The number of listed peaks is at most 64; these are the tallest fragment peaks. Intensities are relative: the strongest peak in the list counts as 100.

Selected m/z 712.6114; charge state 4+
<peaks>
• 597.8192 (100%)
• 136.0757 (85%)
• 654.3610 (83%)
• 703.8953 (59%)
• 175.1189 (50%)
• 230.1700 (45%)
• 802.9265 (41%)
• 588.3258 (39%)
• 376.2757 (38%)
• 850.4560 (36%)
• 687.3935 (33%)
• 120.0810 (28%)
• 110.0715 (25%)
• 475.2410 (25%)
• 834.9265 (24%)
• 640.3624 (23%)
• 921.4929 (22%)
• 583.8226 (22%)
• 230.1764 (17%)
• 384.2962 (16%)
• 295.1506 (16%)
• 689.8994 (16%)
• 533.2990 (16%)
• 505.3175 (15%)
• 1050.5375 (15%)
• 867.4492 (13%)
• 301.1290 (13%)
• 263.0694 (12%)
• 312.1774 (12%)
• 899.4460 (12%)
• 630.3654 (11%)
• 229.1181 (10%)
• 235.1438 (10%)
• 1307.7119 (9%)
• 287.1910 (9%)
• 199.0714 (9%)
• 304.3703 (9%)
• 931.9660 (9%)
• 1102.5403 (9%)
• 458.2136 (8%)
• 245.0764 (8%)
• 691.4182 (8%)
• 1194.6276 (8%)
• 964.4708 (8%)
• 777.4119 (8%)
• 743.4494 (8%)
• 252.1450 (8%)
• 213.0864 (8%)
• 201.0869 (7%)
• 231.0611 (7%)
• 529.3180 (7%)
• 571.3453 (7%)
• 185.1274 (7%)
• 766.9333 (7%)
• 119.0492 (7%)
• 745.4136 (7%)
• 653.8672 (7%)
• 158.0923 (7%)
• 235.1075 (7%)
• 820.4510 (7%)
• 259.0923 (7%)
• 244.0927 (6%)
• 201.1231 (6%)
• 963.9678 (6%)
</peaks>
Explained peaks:
imm H 110.07
imm Y 136.08
y1-NH3 158.09
y1 175.12
int(EA) 201.09
intact tag 230.17
int(AY) 235.11
int(DE) 245.08
int(EE) 259.09
int(M(ox)D) 263.07
b1 287.19
y2-NH3 295.15
int(YH) 301.13
y2 312.18
y3-NH3 458.21
y3 475.24
b8++ 533.30
y4 588.33
b9++ 597.82
b10++ 654.36
y5 687.39
b11++ 703.90
b12++ 777.41
b13++ 834.93
y6 850.46
b14++ 899.45
y7 921.49
b15++ 963.97
b15++ iso1 964.47
y8 1050.54
b9 1194.63
b10 1307.71
Candidate: (tmt)-GPPLREGEELVM(ox)DEEAYVLYHR
How sure: secure
Could also be: none found
Elemental formula: C123[13C]4H196N31[15N]O40S
Monoisotopic mass: 2846.4112 Da
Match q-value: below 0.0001
Protein match: Glutamate-rich WD repeat-containing protein 1 (GRWD1, Q9BQ67)
Location: 38-59
Precursor neutral mass: 2846.416 Da

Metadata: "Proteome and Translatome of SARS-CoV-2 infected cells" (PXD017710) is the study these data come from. Sample: Homo sapiens. Proteins were digested with trypsin. Note that the data were acquired on Q Exactive HF with HCD fragmentation.